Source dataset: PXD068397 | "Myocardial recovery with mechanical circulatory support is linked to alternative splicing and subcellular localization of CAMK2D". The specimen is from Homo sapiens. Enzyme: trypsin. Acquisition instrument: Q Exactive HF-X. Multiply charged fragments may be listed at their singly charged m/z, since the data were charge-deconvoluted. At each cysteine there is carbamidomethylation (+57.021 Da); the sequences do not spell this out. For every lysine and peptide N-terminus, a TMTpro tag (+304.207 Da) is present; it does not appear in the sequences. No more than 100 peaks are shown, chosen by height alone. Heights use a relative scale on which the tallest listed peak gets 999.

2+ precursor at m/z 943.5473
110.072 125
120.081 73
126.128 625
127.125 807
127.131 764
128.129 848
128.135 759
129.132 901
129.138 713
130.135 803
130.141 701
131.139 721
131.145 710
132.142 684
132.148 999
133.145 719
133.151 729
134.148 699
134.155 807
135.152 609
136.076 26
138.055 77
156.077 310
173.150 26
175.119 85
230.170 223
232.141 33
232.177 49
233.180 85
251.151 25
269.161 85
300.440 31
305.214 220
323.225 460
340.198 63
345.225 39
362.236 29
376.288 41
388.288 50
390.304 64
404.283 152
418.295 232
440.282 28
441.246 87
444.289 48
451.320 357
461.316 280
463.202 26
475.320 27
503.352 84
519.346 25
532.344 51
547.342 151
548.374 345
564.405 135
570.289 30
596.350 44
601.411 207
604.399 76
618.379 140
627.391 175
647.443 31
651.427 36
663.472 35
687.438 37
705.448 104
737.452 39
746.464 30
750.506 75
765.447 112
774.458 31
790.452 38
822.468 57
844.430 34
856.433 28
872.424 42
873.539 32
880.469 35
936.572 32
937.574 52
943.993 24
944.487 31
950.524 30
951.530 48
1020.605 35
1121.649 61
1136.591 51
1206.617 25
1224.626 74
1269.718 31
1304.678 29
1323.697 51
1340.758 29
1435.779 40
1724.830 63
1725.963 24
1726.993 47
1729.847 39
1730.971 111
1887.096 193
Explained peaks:
132.148 reporter ion
129.132 reporter ion
128.129 reporter ion
127.125 reporter ion
134.155 reporter ion
130.135 reporter ion
127.131 reporter ion
128.135 reporter ion
133.151 reporter ion
131.139 reporter ion
133.145 reporter ion
129.138 reporter ion
131.145 reporter ion
130.141 reporter ion
134.148 reporter ion
132.142 reporter ion
126.128 reporter ion
135.152 reporter ion
451.320 y1
418.295 b1
305.214 cleaved tag
547.342 b2
618.379 b3
564.405 y2
765.447 b4
750.506 y4
120.081 immonium F
390.304 a1
1121.649 y8
822.468 b5
1136.591 b8
1435.779 b11
737.452 a4
663.472 y3
936.572 y6
950.524 b6
1304.678 b10-H2O
519.346 a2
Proposed sequence: LEAFGQGESVLK, probability 99%
Theoretical neutral mass: 1885.0806 Da
Bond coverage: 10 of 11
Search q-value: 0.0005
From protein: Protein misato homolog 1 (MSTO1, Q9BUK6)
Taxon: Homo sapiens
Neutral mass: 1885.080 Da
Order not shown by the fragments: G7-E8